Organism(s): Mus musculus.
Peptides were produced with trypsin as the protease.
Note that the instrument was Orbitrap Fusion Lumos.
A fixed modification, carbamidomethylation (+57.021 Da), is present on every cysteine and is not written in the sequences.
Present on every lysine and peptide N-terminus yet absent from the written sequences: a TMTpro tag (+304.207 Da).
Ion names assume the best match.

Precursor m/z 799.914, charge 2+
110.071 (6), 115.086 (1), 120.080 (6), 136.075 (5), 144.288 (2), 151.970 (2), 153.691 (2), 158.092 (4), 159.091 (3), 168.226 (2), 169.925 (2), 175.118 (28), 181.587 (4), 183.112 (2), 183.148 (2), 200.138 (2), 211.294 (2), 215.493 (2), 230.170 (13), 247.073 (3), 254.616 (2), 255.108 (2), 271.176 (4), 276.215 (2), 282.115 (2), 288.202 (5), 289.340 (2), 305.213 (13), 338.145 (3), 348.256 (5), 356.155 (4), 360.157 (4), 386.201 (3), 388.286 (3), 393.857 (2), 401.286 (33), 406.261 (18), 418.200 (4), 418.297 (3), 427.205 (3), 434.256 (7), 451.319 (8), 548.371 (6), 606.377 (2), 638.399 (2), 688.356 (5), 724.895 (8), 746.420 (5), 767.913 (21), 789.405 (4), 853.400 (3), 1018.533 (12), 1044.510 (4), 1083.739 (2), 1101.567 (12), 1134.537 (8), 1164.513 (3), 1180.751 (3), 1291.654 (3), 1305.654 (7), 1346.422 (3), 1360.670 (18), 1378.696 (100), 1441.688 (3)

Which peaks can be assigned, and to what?
y1-NH3 158.092, y1 175.118, y2-NH3 271.176, y2 288.202, tag ion 305.213, internal MDI 360.157, y3 401.286, a1 406.261, b1 434.256, b4-CH4SO 688.356, y6 746.420, parent-CH4SO^2 767.913, b5-CH4SO 789.405, b5 853.400, y9 1018.533, y10-CH4SO 1101.567, b8-CH4SO 1134.537

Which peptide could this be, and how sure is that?
* EM[Oxidation]GNTVMDIIR | high

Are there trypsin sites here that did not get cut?
No.

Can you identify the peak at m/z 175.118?
m/z 175.118 corresponds to y1, i.e. the last residue (R), charge 1+.

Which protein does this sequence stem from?
CD82 antigen (Cd82, P40237), residues 116 to 126.